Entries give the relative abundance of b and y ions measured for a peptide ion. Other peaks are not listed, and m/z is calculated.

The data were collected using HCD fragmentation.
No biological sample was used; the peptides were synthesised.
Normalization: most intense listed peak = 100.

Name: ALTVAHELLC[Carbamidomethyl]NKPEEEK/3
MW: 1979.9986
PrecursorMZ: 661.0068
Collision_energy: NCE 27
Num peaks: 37
147.113 10 y1
185.128 25 b2
276.155 18 y2
286.176 15 b3
316.150 2 y5++
380.198 3 y6++
385.245 4 b4
405.198 4 y3
418.237 1 b8++
437.219 3 y7++
456.282 1 b5
517.235 5 y8++
554.795 1 b10++
573.777 2 y9++
593.341 4 b6
630.319 6 y10++
631.293 35 y5
694.840 11 y11++
722.383 5 b7
759.388 4 y6
763.369 38 y12++
788.911 3 b14++
798.888 53 y13++
835.467 9 b8
848.422 30 y14++
853.433 14 b15++
873.431 6 y7
898.946 100 y15++
917.954 5 b16++
948.551 10 b9
955.488 2 y16++
1033.462 8 y8
1108.582 4 b10
1146.546 3 y9
1222.625 2 b11
1259.630 4 y10
1388.673 3 y11

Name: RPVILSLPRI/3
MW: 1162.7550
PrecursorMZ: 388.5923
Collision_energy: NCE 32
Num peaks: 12
132.102 3 y1
193.132 6 y3++
254.161 23 b2
288.203 18 y2
353.230 61 b3
385.256 100 y3
466.314 81 b4
498.340 16 y4
579.398 19 b5
585.372 98 y5
666.430 23 b6
698.456 23 y6

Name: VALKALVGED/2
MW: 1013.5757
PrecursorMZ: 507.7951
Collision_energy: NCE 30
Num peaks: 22
134.045 100 y1
171.113 95 b2
263.087 18 y2
284.197 22 b3
298.710 1 b6++
320.109 34 y3
348.244 1 b7++
376.755 4 b8++
412.292 39 b4
419.177 22 y4
422.742 2 y8++
441.276 4 b9++
483.329 22 b5
532.261 6 y5
596.413 67 b6
603.298 8 y6
695.481 61 b7
731.393 29 y7
752.503 50 b8
844.477 76 y8
881.545 18 b9
915.515 37 y9

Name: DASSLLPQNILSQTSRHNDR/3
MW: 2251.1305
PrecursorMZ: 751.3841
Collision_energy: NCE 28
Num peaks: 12
175.119 23 y1
187.071 11 b2
274.103 5 b3
361.135 4 b4
474.219 11 b5
587.304 5 b6
720.869 6 y12++
833.424 100 y14++
889.966 22 y15++
946.508 9 y16++
990.024 6 y17++
1033.541 5 y18++

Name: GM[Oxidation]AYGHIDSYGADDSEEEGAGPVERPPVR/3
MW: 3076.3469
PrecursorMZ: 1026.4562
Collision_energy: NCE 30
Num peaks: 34
175.119 21 y1
205.064 22 b2
276.101 30 b3
312.701 19 y5++
439.165 3 b4
468.293 28 y4
475.283 4 y8++
496.186 2 b5
503.793 7 y9++
567.823 30 y11++
624.394 6 y5
632.344 16 y12++
633.245 23 b6
696.865 13 y13++
746.329 17 b7
761.386 3 y14++
804.902 64 y15++
862.416 45 y16++
919.929 9 y17++
948.388 3 b9
955.448 7 y18++
983.959 34 y19++
1065.490 17 y20++
1109.006 66 y21++
1134.638 4 y11
1166.520 100 y22++
1168.473 3 b11
1223.062 63 y23++
1239.510 3 b12
1291.591 19 y24++
1320.102 38 y25++
1401.634 10 y26++
1402.591 10 b27++
1437.152 8 y27++

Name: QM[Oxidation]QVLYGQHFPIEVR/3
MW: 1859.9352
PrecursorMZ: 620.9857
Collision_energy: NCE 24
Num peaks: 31
175.119 2 y1
274.187 21 y2
276.101 11 b2
307.187 1 y5++
380.721 1 y6++
403.230 1 y3
404.160 2 b3
449.251 13 y7++
503.228 2 b4
513.280 2 y8++
516.314 1 y4
541.791 48 y9++
551.261 8 b9++
613.367 45 y5
623.322 82 y10++
624.795 8 b10++
679.864 100 y11++
729.399 26 y12++
760.435 13 y6
779.376 1 b6
793.428 27 y13++
836.397 1 b7
843.919 1 b14++
866.946 3 y14++
897.494 4 y7
964.456 1 b8
1025.553 1 y8
1082.574 1 y9
1101.515 1 b9
1245.637 1 y10
1358.722 1 y11

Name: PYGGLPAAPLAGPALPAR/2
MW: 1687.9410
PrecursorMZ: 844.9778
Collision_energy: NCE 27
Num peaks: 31
175.119 2 y1
246.156 1 y2
261.123 11 b2
318.145 9 b3
343.209 13 y3
375.166 28 b4
456.293 2 y4
481.793 3 y10++
488.250 65 b5
517.311 2 y11++
585.303 5 b6
601.356 14 y13++
624.383 4 y6
656.340 6 b7
657.898 1 y14++
681.404 8 y7
727.377 18 b8
752.441 5 y8
796.451 1 y17++
865.525 1 y9
937.514 1 b10
962.578 49 y10
1008.551 1 b11
1033.615 10 y11
1065.573 1 b12
1104.652 5 y12
1201.705 100 y13
1314.789 2 y14
1346.747 1 b15
1371.811 2 y15
1428.832 6 y16

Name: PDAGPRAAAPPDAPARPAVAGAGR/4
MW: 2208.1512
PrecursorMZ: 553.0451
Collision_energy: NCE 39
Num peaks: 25
175.119 17 y1
213.087 17 b2
284.124 6 b3
333.172 3 b7++
360.199 3 y4
368.690 7 b8++
404.209 4 b9++
431.236 6 y5
435.906 4 y14+++
463.270 2 y10++
468.257 13 y15+++
511.796 17 y11++
547.315 100 y12++
601.342 2 y7
604.828 18 y13++
642.685 2 y21+++
653.355 50 y14++
665.337 3 b7
666.364 14 y22+++
698.394 20 y8
701.881 15 y15++
704.707 20 y23+++
736.374 6 b8
807.411 29 b9
904.464 10 b10